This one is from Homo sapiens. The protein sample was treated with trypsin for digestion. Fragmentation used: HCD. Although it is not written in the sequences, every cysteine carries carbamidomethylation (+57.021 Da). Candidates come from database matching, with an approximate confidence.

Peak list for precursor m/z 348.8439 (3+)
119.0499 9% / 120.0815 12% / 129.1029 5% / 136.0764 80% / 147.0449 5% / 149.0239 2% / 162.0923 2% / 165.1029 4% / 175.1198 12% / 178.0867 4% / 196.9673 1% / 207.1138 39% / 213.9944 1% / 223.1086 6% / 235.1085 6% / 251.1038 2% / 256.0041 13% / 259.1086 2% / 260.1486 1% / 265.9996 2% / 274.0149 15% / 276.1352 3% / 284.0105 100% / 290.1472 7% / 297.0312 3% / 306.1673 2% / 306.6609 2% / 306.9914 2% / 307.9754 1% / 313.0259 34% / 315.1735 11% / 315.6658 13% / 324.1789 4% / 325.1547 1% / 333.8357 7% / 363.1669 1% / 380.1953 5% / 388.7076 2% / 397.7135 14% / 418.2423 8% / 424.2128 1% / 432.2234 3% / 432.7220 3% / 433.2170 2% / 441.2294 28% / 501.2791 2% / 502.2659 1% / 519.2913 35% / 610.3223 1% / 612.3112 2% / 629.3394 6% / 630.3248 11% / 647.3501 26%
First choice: YSFQTKDR [0.99]
PTMs: none; Molecular formula: C46H69N13O15; Theoretical neutral mass: 1043.5036 Da
Labelled peaks: Imm-F = 120.08, Imm-Y = 136.08, y(1) = 175.12, int. SF-CO = 207.11, a(2) = 223.11, int. SF = 235.11, b(2) = 251.10, y(4)++ = 260.15, int. FQ = 276.14, y(2) = 290.15, y(5)-H2O++ = 315.17, y(5)-NH3++ = 315.67, y(5)++ = 324.18, int. SFQ = 363.17, y(6)-H2O++ = 388.71, y(6)++ = 397.71, y(3) = 418.24, y(7)-H2O++ = 432.22, y(7)-H2O++ isotope = 432.72, y(7)++ = 441.23, y(4)-H2O = 501.28, y(4)-NH3 = 502.27, y(4) = 519.29, y(5)-H2O = 629.34, y(5)-NH3 = 630.32, y(5) = 647.35